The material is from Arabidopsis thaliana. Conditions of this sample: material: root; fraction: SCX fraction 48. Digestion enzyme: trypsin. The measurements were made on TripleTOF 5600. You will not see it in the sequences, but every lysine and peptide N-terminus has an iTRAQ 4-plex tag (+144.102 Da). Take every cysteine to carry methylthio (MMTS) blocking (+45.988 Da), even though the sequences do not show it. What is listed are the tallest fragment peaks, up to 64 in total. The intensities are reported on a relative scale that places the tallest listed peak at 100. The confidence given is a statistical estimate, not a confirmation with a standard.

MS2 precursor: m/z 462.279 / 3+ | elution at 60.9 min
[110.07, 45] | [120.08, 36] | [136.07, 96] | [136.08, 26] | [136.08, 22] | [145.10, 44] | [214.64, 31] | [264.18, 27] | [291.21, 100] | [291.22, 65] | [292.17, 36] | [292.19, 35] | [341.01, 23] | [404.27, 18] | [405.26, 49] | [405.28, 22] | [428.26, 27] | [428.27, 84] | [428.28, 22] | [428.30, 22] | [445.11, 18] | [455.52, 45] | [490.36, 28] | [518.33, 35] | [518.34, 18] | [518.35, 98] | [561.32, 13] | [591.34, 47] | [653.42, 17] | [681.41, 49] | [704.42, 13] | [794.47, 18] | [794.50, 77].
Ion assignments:
  291.22 y1
  428.28 y2
  591.34 y3
  704.42 y4
  405.26 b2
  518.35 b3
  681.41 b4
  794.50 b5
  264.18 a1
  490.36 a3
  120.08 imm(F)
  136.08 imm(Y)
Possible identities:
  FLLYLYHK, probability 99%
PTMs: only the fixed ones
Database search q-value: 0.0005
Precursor neutral mass: 1383.815 Da